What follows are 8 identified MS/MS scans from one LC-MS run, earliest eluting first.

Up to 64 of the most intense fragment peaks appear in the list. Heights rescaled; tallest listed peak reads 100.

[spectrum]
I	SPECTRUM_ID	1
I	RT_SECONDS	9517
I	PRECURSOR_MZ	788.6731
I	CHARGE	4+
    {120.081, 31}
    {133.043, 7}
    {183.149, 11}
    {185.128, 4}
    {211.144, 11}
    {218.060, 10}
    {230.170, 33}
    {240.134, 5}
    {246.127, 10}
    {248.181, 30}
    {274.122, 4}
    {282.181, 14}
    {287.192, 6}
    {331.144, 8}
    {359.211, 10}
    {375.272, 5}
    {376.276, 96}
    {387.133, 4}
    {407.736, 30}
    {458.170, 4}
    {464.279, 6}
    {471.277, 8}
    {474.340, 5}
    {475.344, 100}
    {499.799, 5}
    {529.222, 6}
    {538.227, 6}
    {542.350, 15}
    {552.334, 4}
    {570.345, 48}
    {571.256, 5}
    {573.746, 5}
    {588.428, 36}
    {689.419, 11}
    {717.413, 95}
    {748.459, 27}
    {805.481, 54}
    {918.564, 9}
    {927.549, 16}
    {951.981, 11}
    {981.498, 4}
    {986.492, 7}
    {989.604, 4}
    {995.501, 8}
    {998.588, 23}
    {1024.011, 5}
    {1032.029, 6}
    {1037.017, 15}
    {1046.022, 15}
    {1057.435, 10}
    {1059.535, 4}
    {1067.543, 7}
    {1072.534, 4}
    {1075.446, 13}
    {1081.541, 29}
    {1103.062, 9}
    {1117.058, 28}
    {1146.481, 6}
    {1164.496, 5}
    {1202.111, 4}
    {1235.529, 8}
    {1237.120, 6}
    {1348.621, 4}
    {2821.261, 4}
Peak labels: 376.28 = y_1 +K[TMT6plex]; 475.34 = y_2 +V; 588.43 = y_3 +L; 748.46 = y_4 +C[Carbamidomethyl]; 805.48 = y_5 +G; 918.56 = y_6 +L; 989.60 = y_7 +A; 287.19 = b_1 +[TMT6plex]-G; 471.28 = b_3 +PS; 570.35 = b_4 +V; 717.41 = b_5 +F; 927.55 = b_7 +PL; 998.59 = b_8 +A; 951.98 = b_16(2+); 995.50 = b_17(2+) +S; 1046.02 = b_18(2+) +T; 1081.54 = b_19(2+) +A; 1117.06 = b_20(2+) +A; 1202.11 = b_22(2+) +LG; 552.33 = b_4-H2O; 986.49 = b_17-H2O(2+); 1037.02 = b_18-H2O(2+); 1072.53 = b_19-H2O(2+); 542.35 = a_4; 689.42 = a_5; 183.15 = internal PL-CO; 185.13 = internal LA; 211.14 = internal PL; 218.06 = internal GC[Carbamidomethyl]; 246.13 = internal C[Carbamidomethyl]L-CO; 274.12 = internal C[Carbamidomethyl]L; 282.18 = internal PLA; 331.14 = internal LGC[Carbamidomethyl]; 120.08 = imm. F; 133.04 = imm. C(cam); 230.17 = tag ion
Leading candidate: [TMT6plex]-GPSVFPLAPC[Carbamidomethyl]SRSTSESTAALGC[Carbamidomethyl]LVK[TMT6plex] via the M+1 peak
Estimated confidence: 99%
Mods: a TMT 6/10/11-plex tag on the N-terminus, carbamidomethylation on C10, carbamidomethylation on C23 and a TMT 6/10/11-plex tag on K26 | Precursor neutral mass: 3150.663 Da (M+1 peak)

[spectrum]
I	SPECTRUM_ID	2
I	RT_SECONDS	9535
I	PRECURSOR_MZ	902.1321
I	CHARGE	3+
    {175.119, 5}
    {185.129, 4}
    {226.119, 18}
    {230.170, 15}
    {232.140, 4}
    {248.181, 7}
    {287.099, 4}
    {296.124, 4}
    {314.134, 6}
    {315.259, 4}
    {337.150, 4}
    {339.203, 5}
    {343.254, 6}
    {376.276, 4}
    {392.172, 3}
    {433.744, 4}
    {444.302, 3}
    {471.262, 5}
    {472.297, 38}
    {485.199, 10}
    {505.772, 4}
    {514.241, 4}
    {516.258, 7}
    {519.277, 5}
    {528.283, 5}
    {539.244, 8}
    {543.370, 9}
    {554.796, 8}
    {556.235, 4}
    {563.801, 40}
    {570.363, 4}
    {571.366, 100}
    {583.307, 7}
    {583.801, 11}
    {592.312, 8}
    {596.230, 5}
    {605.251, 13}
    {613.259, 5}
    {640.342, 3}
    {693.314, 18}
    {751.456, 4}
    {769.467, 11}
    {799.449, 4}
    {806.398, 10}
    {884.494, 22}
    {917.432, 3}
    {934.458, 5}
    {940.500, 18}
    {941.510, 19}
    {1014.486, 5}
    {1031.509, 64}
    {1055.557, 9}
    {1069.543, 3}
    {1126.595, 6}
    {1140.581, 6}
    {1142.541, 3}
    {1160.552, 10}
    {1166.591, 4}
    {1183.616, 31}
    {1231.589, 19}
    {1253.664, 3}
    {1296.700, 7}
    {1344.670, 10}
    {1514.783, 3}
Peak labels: 175.12 = y_1 +R; 232.14 = y_2 +G; 392.17 = y_3 +C[Carbamidomethyl]; 539.24 = y_4 +F; 343.25 = b_1 +[TMT6plex]-L; 472.30 = b_2 +E; 571.37 = b_3 +V; 769.47 = b_5 +PT; 884.49 = b_6 +D; 941.51 = b_7 +G; 1055.56 = b_8 +N; 1126.60 = b_9 +A; 1183.62 = b_10 +G; 1296.70 = b_11 +L; 693.31 = y_6-CH4SO; 806.40 = y_7-CH4SO; 934.46 = y_8-CH4SO; 1031.51 = y_9-CH4SO; 1160.55 = y_10-CH4SO; 1231.59 = y_11-CH4SO; 1344.67 = y_12-CH4SO; 1514.78 = y_14-CH4SO; 751.46 = b_5-H2O; 1166.59 = b_10-NH3; 315.26 = a_1; 444.30 = a_2; 543.37 = a_3; 185.13 = internal LA; 226.12 = internal PQ; 287.10 = internal DGN; 296.12 = internal PTD-H2O; 314.13 = internal PTD; 339.20 = internal PQI; 485.20 = internal PTDGN; 556.24 = internal PTDGNA; 230.17 = tag ion
Leading candidate: [TMT6plex]-LEVPTDGNAGLLAEPQIAM[Oxidation]FC[Carbamidomethyl]GR
Estimated confidence: 85%
Alternatives: [TMT6plex]-LEVPTDGNAGLLAEP[Oxidation]QIAMFC[Carbamidomethyl]GR, probability 5%
Positional isomers that this scan does not fully resolve.
Mods: a TMT 6/10/11-plex tag on the N-terminus, oxidation on M19 and carbamidomethylation on C21 | Precursor mass error: +6.7 ppm | Protein match: Amyloid-beta precursor protein (APP, P05067) | Precursor neutral mass: 2703.374 Da

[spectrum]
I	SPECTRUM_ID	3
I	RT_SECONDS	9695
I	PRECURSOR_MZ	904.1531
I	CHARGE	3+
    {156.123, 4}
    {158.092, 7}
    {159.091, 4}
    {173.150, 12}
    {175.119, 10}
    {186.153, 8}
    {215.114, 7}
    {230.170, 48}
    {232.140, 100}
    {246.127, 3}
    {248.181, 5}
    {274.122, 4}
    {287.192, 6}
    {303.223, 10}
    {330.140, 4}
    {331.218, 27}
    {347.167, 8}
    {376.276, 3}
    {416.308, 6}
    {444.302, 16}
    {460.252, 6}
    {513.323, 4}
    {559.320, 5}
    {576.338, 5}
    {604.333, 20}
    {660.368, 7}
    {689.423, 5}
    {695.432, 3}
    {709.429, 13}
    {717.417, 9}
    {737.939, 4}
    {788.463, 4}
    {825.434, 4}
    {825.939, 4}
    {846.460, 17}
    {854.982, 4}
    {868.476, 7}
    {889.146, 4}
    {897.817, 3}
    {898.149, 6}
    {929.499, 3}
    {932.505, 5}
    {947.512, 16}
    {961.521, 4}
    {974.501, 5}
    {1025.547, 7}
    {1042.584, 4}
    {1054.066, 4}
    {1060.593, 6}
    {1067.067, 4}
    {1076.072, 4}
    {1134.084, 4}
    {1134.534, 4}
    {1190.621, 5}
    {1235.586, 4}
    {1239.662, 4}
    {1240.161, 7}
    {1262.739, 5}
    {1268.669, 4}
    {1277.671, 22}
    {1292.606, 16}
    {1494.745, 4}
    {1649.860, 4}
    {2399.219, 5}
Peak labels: 175.12 = y_1 +R; 232.14 = y_2 +G; 347.17 = y_3 +D; 460.25 = y_4 +I; 559.32 = y_5 +V; 660.37 = y_6 +T; 974.50 = y_8 +WQ; 1134.53 = y_9 +C[Carbamidomethyl]; 1235.59 = y_10 +T; 1292.61 = y_11 +G; 1649.86 = y_12 +K[TMT6plex]; 825.43 = y_12(2+); 932.51 = y_14(2+) +TI; 331.22 = b_1 +[TMT6plex]-T; 444.30 = b_2 +I; 604.33 = b_3 +C[Carbamidomethyl]; 717.42 = b_4 +I; 846.46 = b_5 +E; 947.51 = b_6 +T; 1060.59 = b_7 +I; 709.43 = b_8(2+) +K[TMT6plex]; 737.94 = b_9(2+) +G; 788.46 = b_10(2+) +T; 868.48 = b_11(2+) +C[Carbamidomethyl]; 961.52 = b_12(2+) +W; 1025.55 = b_13(2+) +Q; 1076.07 = b_14(2+) +T; 1239.66 = b_17(2+) +VID; 158.09 = y_1-NH3; 215.11 = y_2-NH3; 330.14 = y_3-NH3; 929.50 = b_6-H2O; 1042.58 = b_7-H2O; 1067.07 = b_14-H2O(2+); 303.22 = a_1; 416.31 = a_2; 576.34 = a_3; 689.42 = a_4; 897.82 = p-H2O(3+); 898.15 = p-NH3(3+); 246.13 = internal IC[Carbamidomethyl]-CO; 274.12 = internal IC[Carbamidomethyl]; 159.09 = imm. W; 230.17 = tag ion; 825.94 = y_12(2+) isotope; 1240.16 = b_17(2+) isotope
Leading candidate: [TMT6plex]-TIC[Carbamidomethyl]IETIK[TMT6plex]GTC[Carbamidomethyl]WQTVIDGR via the M+1 peak
Estimated confidence: 99%
Mods: a TMT 6/10/11-plex tag on the N-terminus, carbamidomethylation on C3, a TMT 6/10/11-plex tag on K8 and carbamidomethylation on C11 | Protein match: Fibrillin-1 (FBN1, P35555) | Precursor neutral mass: 2709.437 Da (M+1 peak)

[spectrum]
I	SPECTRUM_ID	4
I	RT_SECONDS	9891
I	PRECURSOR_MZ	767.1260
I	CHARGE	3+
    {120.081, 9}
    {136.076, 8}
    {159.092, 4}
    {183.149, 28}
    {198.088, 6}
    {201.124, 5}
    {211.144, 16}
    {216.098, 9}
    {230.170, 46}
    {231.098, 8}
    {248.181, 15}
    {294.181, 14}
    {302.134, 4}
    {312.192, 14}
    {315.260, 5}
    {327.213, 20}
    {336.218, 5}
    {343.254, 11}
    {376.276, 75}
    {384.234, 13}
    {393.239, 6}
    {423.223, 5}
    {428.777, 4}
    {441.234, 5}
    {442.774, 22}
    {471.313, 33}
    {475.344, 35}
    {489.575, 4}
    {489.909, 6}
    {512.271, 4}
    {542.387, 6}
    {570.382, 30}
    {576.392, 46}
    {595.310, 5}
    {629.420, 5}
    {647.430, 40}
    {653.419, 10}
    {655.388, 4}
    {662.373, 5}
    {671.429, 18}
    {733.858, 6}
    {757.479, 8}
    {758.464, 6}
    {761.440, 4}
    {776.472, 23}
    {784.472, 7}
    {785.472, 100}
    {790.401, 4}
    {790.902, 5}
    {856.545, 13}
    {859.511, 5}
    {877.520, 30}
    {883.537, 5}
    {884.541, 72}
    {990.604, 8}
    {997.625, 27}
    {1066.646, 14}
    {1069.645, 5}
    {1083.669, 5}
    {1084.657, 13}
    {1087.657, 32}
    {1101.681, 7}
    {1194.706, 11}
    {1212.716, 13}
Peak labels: 376.28 = y_1 +K[TMT6plex]; 475.34 = y_2 +V; 576.39 = y_3 +T; 647.43 = y_4 +A; 776.47 = y_5 +Q[Deamidated]; 877.52 = y_6 +T; 990.60 = y_7 +L; 1087.66 = y_8 +P; 343.25 = b_1 +[TMT6plex]-L; 471.31 = b_2 +Q; 570.38 = b_3 +V; 671.43 = b_4 +T; 785.47 = b_5 +N; 884.54 = b_6 +V; 997.63 = b_7 +L; 1084.66 = b_8 +S; 1212.72 = b_9 +Q; 629.42 = y_4-H2O; 758.46 = y_5-H2O; 859.51 = y_6-H2O; 1069.65 = y_8-H2O; 653.42 = b_4-H2O; 1066.65 = b_8-H2O; 1194.71 = b_9-H2O; 315.26 = a_1; 542.39 = a_3; 757.48 = a_5; 856.55 = a_6; 183.15 = internal PL-CO; 198.09 = internal TN-H2O; 201.12 = internal VT; 211.14 = internal PL; 216.10 = internal TN; 231.10 = internal TQ[Deamidated]; 294.18 = internal PLT-H2O; 302.13 = internal TQ[Deamidated]A; 312.19 = internal PLT; 441.23 = internal PLTQ[Deamidated]; 512.27 = internal PLTQ[Deamidated]A; 230.17 = tag ion
Leading candidate: [TMT6plex]-LQVTNVLSQPLTQ[Deamidated]ATVK[TMT6plex]
Estimated confidence: 99%
Mods: a TMT 6/10/11-plex tag on the N-terminus, deamidation on Q13 and a TMT 6/10/11-plex tag on K17 | Precursor mass error: -0.1 ppm | Protein match: Dolichyl-diphosphooligosaccharide--protein glycosyltransferase subunit 2 (RPN2, P04844) | Precursor neutral mass: 2298.356 Da

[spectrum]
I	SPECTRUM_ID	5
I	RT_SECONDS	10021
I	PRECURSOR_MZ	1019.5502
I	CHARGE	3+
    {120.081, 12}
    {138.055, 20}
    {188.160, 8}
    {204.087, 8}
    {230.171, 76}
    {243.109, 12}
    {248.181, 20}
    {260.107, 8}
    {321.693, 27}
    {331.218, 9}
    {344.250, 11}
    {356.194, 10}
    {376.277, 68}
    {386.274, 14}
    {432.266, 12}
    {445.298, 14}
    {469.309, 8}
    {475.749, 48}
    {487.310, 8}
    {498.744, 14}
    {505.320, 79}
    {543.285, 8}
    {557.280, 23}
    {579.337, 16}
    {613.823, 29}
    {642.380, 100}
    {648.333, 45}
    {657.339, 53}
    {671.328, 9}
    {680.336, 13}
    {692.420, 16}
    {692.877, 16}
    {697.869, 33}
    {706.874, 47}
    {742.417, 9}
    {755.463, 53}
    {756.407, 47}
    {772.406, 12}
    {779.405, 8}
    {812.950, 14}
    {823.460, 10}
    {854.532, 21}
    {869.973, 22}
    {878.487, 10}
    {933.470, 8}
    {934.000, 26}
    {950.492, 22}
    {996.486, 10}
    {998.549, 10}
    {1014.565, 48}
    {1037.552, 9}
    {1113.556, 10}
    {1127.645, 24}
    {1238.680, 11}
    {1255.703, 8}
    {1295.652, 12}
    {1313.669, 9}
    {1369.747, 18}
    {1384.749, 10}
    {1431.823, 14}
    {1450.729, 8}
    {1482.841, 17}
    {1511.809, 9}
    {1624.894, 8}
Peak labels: 376.28 = y_1 +K[TMT6plex]; 1431.82 = y_10; 331.22 = b_1 +[TMT6plex]-T; 432.27 = b_2 +T; 579.34 = b_3 +F; 692.42 = b_4 +L; 823.46 = b_5 +M; 1037.55 = b_7 +VD; 1295.65 = b_9 +EE; 120.08 = imm. F; 230.17 = tag ion
Leading candidate: [TMT6plex]-TTFLMVDEEQTVPFALRDENLK[TMT6plex] via the M+2 peak
Estimated confidence: 90%
Mods: a TMT 6/10/11-plex tag on the N-terminus and a TMT 6/10/11-plex tag on K22 | Protein match: Hemicentin-1 (HMCN1, Q96RW7) | Precursor neutral mass: 3055.629 Da (M+2 peak)

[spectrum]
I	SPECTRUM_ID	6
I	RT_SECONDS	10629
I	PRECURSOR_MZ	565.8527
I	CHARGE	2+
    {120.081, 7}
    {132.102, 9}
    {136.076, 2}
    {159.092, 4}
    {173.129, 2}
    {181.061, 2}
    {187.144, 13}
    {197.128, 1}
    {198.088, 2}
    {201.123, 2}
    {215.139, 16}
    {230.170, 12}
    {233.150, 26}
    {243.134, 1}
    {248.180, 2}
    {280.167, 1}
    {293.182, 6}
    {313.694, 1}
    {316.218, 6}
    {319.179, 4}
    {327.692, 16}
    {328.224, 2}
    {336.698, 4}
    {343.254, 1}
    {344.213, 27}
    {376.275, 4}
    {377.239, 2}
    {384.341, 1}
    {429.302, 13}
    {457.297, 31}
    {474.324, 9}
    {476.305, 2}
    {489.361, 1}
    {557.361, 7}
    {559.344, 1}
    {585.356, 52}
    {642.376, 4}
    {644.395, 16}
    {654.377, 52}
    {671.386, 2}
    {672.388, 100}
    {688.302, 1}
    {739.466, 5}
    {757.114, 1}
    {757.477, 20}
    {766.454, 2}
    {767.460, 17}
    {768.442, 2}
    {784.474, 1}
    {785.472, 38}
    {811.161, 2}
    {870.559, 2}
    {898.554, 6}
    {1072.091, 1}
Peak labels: 132.10 = y_1 +L; 233.15 = y_2 +T; 344.21 = b_1 +[TMT6plex]-N; 457.30 = b_2 +L; 585.36 = b_3 +Q; 672.39 = b_4 +S; 785.47 = b_5 +L; 898.55 = b_6 +I; 215.14 = y_2-H2O; 328.22 = y_3-H2O; 654.38 = b_4-H2O; 767.46 = b_5-H2O; 768.44 = b_5-NH3; 316.22 = a_1; 429.30 = a_2; 557.36 = a_3; 644.40 = a_4; 757.48 = a_5; 870.56 = a_6; 173.13 = internal SL-CO; 201.12 = internal SL; 230.17 = tag ion
Leading candidate: [TMT6plex]-NLQSLITL
Estimated confidence: 99%
Mods: a TMT 6/10/11-plex tag on the N-terminus | Precursor mass error: -0.1 ppm | Protein match: Protein virilizer homolog (VIRMA, Q69YN4) | Precursor neutral mass: 1129.691 Da

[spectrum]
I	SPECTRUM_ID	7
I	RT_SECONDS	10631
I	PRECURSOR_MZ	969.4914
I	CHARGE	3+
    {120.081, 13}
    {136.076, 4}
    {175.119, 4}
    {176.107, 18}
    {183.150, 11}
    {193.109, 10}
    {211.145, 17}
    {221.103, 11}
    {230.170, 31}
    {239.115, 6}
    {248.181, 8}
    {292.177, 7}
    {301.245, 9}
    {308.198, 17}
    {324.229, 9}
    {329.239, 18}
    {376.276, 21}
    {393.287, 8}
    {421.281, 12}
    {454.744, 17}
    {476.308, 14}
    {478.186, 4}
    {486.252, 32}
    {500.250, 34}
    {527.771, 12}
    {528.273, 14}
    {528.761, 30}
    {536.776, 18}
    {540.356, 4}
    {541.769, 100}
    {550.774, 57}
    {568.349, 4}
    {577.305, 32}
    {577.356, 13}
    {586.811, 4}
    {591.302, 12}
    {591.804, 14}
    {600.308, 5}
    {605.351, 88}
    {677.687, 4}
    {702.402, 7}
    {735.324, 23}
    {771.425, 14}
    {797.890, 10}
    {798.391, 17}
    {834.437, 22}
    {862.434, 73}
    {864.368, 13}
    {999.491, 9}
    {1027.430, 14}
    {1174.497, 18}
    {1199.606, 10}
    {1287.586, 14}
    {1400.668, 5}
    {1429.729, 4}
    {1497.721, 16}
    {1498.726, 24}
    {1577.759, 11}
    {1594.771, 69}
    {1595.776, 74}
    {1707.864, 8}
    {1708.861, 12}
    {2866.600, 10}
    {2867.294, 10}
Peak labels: 175.12 = y_1 +R; 735.32 = y_6; 864.37 = y_7 +E; 1027.43 = y_8 +Y; 1174.50 = y_9 +F; 1287.59 = y_10 +L; 1400.67 = y_11 +L; 1497.72 = y_12 +P; 1594.77 = y_13 +P; 797.89 = y_13(2+); 1707.86 = y_14 +I; 329.24 = b_1 +[TMT6plex]-V; 476.31 = b_2 +F; 605.35 = b_3 +E; 702.40 = b_4 +P; 862.43 = b_5 +C[Carbamidomethyl]; 999.49 = b_6 +H; 500.25 = b_6(2+); 550.77 = b_7(2+) +T; 1199.61 = b_8 +V; 600.31 = b_8(2+); 1577.76 = y_13-NH3; 541.77 = b_7-H2O(2+); 591.30 = b_8-H2O(2+); 301.25 = a_1; 577.36 = a_3; 834.44 = a_5; 183.15 = internal IP-CO; 211.15 = internal IP; 221.10 = internal HT-H2O; 239.12 = internal HT; 308.20 = internal IPP; 324.23 = internal PLL; 421.28 = internal IPPL; 568.35 = internal PPLLF; 120.08 = imm. F; 136.08 = imm. Y; 230.17 = tag ion; 591.80 = b_8-H2O(2+) isotope; 798.39 = y_13(2+) isotope; 1498.73 = y_12 isotope; 1595.78 = y_13 isotope; 1708.86 = y_14 isotope
Leading candidate: [TMT6plex]-VFEPC[Carbamidomethyl]HTVIPPLLFYEGC[Carbamidomethyl]VFD[Dehydrated]R
Estimated confidence: 85%
Alternatives: other, probability 15%
Mods: a TMT 6/10/11-plex tag on the N-terminus, carbamidomethylation on C5, carbamidomethylation on C18 and dehydration on D21 | Precursor mass error: +0.9 ppm | Protein match: Mucin-5AC (MUC5AC, P98088) | Precursor neutral mass: 2905.452 Da

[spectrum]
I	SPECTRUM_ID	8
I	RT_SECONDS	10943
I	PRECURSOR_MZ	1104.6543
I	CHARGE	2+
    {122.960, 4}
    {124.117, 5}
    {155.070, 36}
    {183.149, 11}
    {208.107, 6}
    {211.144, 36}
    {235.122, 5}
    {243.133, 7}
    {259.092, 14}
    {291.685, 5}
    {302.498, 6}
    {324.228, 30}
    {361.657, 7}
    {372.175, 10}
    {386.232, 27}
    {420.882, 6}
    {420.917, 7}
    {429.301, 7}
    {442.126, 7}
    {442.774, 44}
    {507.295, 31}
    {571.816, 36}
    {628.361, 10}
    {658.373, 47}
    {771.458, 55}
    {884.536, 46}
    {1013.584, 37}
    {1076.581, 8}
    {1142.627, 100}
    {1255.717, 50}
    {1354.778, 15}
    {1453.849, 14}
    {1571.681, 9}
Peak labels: 658.37 = b_5; 771.46 = b_6 +I; 884.54 = b_7 +L; 1013.58 = b_8 +E; 1142.63 = b_9 +E; 1255.72 = b_10 +L; 1354.78 = b_11 +V; 1453.85 = b_12 +V; 429.30 = a_3; 183.15 = internal PL-CO; 211.14 = internal PL; 243.13 = internal LE; 259.09 = internal EE; 324.23 = internal PLL; 372.18 = internal LEE
Leading candidate: [TMT6plex]-GGISNILEELVVQPLLVSV
Estimated confidence: 90%
Mods: a TMT 6/10/11-plex tag on the N-terminus | Precursor mass error: -1.8 ppm | Protein match: T-complex protein 1 subunit delta (CCT4, P50991) | Precursor neutral mass: 2207.294 Da

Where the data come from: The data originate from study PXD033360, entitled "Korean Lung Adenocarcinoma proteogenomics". Sample origin: Homo sapiens. The peptides come from proteins digested with trypsin. Instrument: Q Exactive (fragmentation by HCD).